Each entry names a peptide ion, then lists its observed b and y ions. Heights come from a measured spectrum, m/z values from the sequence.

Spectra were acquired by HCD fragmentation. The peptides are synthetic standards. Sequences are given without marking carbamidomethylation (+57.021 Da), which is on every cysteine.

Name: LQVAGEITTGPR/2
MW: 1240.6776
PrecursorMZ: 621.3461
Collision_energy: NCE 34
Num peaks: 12
175.119 20 y_1
242.150 74 b_2
329.193 2 y_3
341.218 14 b_3
430.241 4 y_4
531.289 11 y_5
644.373 19 y_6
773.415 7 y_7
830.437 52 y_8
901.474 80 y_9
1000.542 100 y_10
1128.601 2 y_11

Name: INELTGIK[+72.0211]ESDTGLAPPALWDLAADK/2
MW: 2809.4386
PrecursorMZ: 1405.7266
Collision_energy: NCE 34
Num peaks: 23
147.113 4 y_1
228.134 10 b_2
262.140 6 y_2
333.177 9 y_3
357.177 26 b_3
404.214 11 y_4
470.261 3 b_4
517.298 14 y_5
571.309 3 b_5
628.330 11 b_6
632.325 14 y_6
741.414 5 b_7
818.404 17 y_7
931.488 9 y_8
1002.525 4 y_9
1070.573 2 b_9
1099.578 13 y_10
1196.631 100 y_11
1267.668 18 y_12
1437.774 4 y_14
1538.821 4 y_15
1740.880 1 y_17
1869.923 1 y_18

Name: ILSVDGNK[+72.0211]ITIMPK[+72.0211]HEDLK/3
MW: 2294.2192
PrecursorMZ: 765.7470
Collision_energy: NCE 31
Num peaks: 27
147.113 48 y_1
227.175 100 b_2
260.197 44 y_2
314.207 33 b_3
375.224 8 y_3
413.276 1 b_4
469.751 14 y_7++
504.266 14 y_4
528.303 11 b_5
535.271 5 y_8++
641.325 28 y_5
642.337 16 y_10++
699.367 7 b_7
841.441 16 y_6
884.469 29 y_14++
938.494 75 y_7
941.983 9 y_15++
1018.522 4 b_17++
1035.033 16 y_17++
1069.535 47 y_8
1075.064 5 b_18++
1091.575 5 y_18++
1182.619 12 y_9
1283.666 49 y_10
1396.750 20 y_11
1596.867 1 y_12
1767.931 2 y_14

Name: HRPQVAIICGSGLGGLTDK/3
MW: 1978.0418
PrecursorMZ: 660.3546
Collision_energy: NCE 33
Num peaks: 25
147.113 21 y_1
262.140 10 y_2
267.150 5 y_5++
294.167 6 b_2
309.677 15 b_5++
345.196 100 b_6++
363.187 11 y_3
401.738 57 b_7++
458.280 10 b_8++
476.271 7 y_4
519.279 4 b_4
532.756 9 y_11++
533.293 7 y_5
538.295 6 b_9++
590.314 28 y_6
618.347 16 b_5
689.384 56 b_6
703.398 11 y_7
760.420 24 y_8
802.468 61 b_7
847.452 22 y_9
904.473 56 y_10
915.552 21 b_8
1064.504 63 y_11
1177.588 21 y_12

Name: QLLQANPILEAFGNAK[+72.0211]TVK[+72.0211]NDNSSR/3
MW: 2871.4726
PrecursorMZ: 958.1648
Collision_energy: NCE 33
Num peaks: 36
175.119 11 y_1
242.150 25 b_2
262.151 8 y_2
349.183 11 y_3
355.234 19 b_3
446.710 5 y_7++
463.226 33 y_4
483.293 7 b_4
496.244 2 y_8++
546.768 1 y_9++
554.330 8 b_5
578.253 17 y_5
646.826 3 y_10++
668.373 28 b_6
692.296 58 y_6
765.425 5 b_7
878.509 19 b_8
892.412 83 y_7
991.480 48 y_8
991.594 7 b_9
1092.528 100 y_9
1103.061 1 y_19++
1120.636 6 b_10
1191.673 6 b_11
1292.644 49 y_10
1338.742 2 b_12
1363.681 19 y_11
1395.763 1 b_13
1477.724 11 y_12
1509.806 1 b_14
1534.746 28 y_13
1580.843 4 b_15
1681.814 10 y_14
1752.851 5 y_15
1881.894 3 y_16
1994.978 2 y_17

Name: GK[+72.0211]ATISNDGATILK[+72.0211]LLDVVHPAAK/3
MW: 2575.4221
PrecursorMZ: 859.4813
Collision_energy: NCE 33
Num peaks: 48
145.097 1 y_3++
147.113 4 y_1
218.150 9 y_2
258.145 100 b_2
262.153 1 y_5++
272.160 3 b_5++
289.187 7 y_3
329.182 49 b_3
361.221 1 y_7++
386.240 84 y_4
418.735 1 y_8++
430.230 15 b_4
458.722 1 b_9++
475.277 1 y_9++
523.299 34 y_5
531.819 1 y_10++
543.314 5 b_5
544.765 1 b_11++
601.307 1 b_12++
622.367 18 y_6
630.346 2 b_6
631.877 1 y_11++
688.419 2 y_12++
721.436 21 y_7
744.389 2 b_7
744.961 1 y_13++
795.485 2 y_14++
836.462 42 y_8
859.416 3 b_8
859.514 1 y_16++
917.028 1 y_17++
949.547 52 y_9
974.049 1 y_18++
1017.565 9 y_19++
1062.631 56 y_10
1074.107 3 y_20++
1088.522 2 b_11
1124.631 3 y_21++
1160.150 2 y_22++
1201.606 1 b_12
1262.747 44 y_11
1314.690 5 b_13
1375.831 49 y_12
1488.915 14 y_13
1589.963 14 y_14
1661.000 3 y_15
1718.021 5 y_16
1833.048 1 y_17

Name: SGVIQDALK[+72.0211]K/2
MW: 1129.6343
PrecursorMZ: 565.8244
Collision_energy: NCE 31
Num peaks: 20
145.061 9 b_2
147.113 33 y_1
244.129 100 b_3
347.229 32 y_2
357.213 16 b_4
387.721 3 y_6++
444.263 13 y_7++
460.313 9 y_3
485.272 5 b_5
493.798 1 y_8++
522.308 2 y_9++
531.350 19 y_4
600.299 3 b_6
646.377 46 y_5
671.336 1 b_7
774.436 70 y_6
887.520 57 y_7
984.536 1 b_9
986.588 1 y_8
1043.609 1 y_9

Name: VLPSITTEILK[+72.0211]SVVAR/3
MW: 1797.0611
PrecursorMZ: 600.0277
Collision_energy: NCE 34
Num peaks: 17
175.119 23 y_1
213.160 18 b_2
246.156 13 y_2
345.224 27 y_3
366.224 12 y_6++
422.766 10 y_7++
444.293 17 y_4
531.325 100 y_5
731.441 62 y_6
841.467 4 b_8
844.525 39 y_7
954.551 4 b_9
957.609 19 y_8
1086.652 10 y_9
1187.699 11 y_10
1288.747 16 y_11
1401.831 5 y_12

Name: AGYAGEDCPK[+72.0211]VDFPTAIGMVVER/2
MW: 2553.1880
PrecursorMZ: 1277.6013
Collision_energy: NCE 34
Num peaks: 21
129.066 4 b_2
175.119 47 y_1
292.129 29 b_3
304.162 17 y_2
363.166 8 b_4
403.230 20 y_3
420.188 5 b_5
502.298 22 y_4
549.230 9 b_6
633.339 5 y_5
690.360 52 y_6
803.444 18 y_7
874.482 11 y_8
975.529 7 y_9
1072.582 100 y_10
1219.650 94 y_11
1334.677 79 y_12
1335.552 5 b_12
1433.746 30 y_13
1633.862 5 y_14
1730.915 46 y_15

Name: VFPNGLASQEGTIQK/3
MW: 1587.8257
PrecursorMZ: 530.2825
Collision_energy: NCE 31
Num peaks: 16
147.113 10 y_1
247.144 4 b_2
275.171 2 y_2
338.187 100 y_6++
388.255 1 y_3
402.217 3 y_7++
489.303 1 y_4
515.261 1 b_5
546.325 3 y_5
628.345 3 b_6
671.852 1 y_13++
675.367 6 y_6
786.414 1 b_8
803.426 1 y_7
890.458 3 y_8
961.495 2 y_9

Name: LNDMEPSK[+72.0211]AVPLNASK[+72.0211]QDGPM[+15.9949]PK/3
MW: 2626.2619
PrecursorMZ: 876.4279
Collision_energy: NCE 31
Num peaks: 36
147.113 34 y_1
228.134 32 b_2
244.166 100 y_2
343.161 36 b_3
391.201 8 y_3
474.202 9 b_4
488.254 20 y_4
494.226 16 b_8++
494.742 1 y_8++
529.745 11 b_9++
538.258 17 y_9++
545.275 61 y_5
573.777 4 y_10++
603.244 26 b_5
630.798 1 y_11++
660.302 36 y_6
687.340 2 y_12++
735.867 50 y_13++
785.401 4 y_14++
787.329 9 b_7
788.361 22 y_7
984.491 9 b_17++
987.445 17 b_8
988.477 17 y_8
1013.020 4 y_18++
1058.482 23 b_9
1075.509 42 y_9
1146.546 15 y_10
1157.551 12 b_10
1254.604 2 b_11
1257.596 4 y_22++
1260.589 21 y_11
1373.673 2 y_12
1470.726 31 y_13
1569.794 2 y_14
1639.800 5 b_15

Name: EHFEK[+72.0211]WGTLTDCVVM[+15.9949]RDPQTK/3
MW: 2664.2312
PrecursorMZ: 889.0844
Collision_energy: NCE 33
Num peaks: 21
147.113 11 y_1
248.160 23 y_2
267.109 68 b_2
372.704 2 y_6++
414.177 37 b_3
473.272 100 y_4
543.220 10 b_4
588.299 3 y_5
651.312 2 b_10++
743.336 25 b_5
744.400 6 y_6
868.919 3 y_15++
891.435 6 y_7
929.415 15 b_6
986.437 7 b_7
990.504 7 y_8
1087.484 5 b_8
1089.572 4 y_9
1200.568 27 b_9
1301.616 5 b_10
1578.761 4 y_13